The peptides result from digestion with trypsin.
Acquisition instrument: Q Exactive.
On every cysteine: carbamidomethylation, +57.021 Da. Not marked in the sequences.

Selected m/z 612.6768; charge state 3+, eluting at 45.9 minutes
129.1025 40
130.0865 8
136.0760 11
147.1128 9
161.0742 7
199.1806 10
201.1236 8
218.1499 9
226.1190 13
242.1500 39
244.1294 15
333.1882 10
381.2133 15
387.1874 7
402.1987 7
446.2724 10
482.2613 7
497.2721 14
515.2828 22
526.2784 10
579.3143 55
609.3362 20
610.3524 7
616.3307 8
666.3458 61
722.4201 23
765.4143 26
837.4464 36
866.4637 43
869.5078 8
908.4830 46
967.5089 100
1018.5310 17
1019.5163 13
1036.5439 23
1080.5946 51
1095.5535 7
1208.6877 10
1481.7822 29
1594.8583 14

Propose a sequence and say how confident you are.
AGIISADKLTTVSPTYAK
Confidence: 99%

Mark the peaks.
y1-H2O (129.1025); y1-NH3 (130.0865); immonium Y (136.0760); y1 (147.1128); y2-NH3 (201.1236); y2 (218.1499); b3 (242.1500); int DK (244.1294); y3 (381.2133); int ISAD (387.1874); int SADK (402.1987); y4 (482.2613); y5 (579.3143); y6 (666.3458); y7 (765.4143); y8 (866.4637); b9 (869.5078); y9 (967.5089); y10 (1080.5946); y11 (1208.6877); y14 (1481.7822); y15 (1594.8583)
Probably mixed in: GMQADLYIGTR, 2+, precursor 612.81. Ions: y3 (333.1882); y4 (446.2724); y5 (609.3362); y6 (722.4201); y7 (837.4464); y8 (908.4830); y9 (1036.5439)